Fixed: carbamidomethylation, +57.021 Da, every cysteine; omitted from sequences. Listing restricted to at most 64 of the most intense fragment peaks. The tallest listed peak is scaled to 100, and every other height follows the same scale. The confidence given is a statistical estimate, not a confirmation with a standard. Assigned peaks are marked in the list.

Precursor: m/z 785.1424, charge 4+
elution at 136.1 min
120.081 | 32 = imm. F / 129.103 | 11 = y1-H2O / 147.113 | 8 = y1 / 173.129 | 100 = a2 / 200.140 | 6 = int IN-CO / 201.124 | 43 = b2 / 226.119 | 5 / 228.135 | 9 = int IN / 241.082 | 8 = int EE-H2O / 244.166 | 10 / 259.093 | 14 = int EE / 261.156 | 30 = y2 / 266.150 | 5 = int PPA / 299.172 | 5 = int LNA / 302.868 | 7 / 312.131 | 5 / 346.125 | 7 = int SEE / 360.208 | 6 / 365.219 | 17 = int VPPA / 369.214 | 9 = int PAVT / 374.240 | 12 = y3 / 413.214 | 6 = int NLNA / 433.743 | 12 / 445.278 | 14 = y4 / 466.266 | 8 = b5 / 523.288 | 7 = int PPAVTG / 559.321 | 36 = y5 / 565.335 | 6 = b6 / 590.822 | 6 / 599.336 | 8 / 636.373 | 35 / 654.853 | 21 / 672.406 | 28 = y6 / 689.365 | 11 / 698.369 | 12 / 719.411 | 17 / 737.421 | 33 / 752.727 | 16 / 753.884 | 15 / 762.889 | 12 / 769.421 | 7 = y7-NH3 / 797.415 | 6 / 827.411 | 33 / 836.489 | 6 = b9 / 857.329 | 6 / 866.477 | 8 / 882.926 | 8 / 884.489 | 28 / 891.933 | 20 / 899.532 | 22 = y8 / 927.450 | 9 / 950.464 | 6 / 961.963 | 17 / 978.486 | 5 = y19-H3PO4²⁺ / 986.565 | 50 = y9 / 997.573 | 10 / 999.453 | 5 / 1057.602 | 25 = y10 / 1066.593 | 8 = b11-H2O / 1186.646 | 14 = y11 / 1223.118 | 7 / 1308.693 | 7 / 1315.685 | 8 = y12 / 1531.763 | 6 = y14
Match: TVPPAVTGITFLS(ph)GGQSEEEASINLNAINK [moderate, 75%]; TVPPAVTGIT(ph)FLSGGQSEEEASINLNAINK [very low, 10%]; TVPPAVTGITFLSGGQS(ph)EEEASINLNAINK [very low, 10%]
Same sequence; the site is what is uncertain.
Protein: Fructose-bisphosphate aldolase A (ALDOA, P04075)
Position in protein: 260-289
Neutral mass: 3136.540 Da

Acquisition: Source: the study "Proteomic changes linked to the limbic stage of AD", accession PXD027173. The sample is from Homo sapiens. Experimental condition: material: brain tissue, entorhinal cortex; clinical group: Alzheimer's disease (Braak stage III-IV); extract: Fe(III)-IMAC phosphopeptide enrichment. Digestion enzyme: trypsin. The spectra come from Q Exactive HF, and fragmentation was by HCD.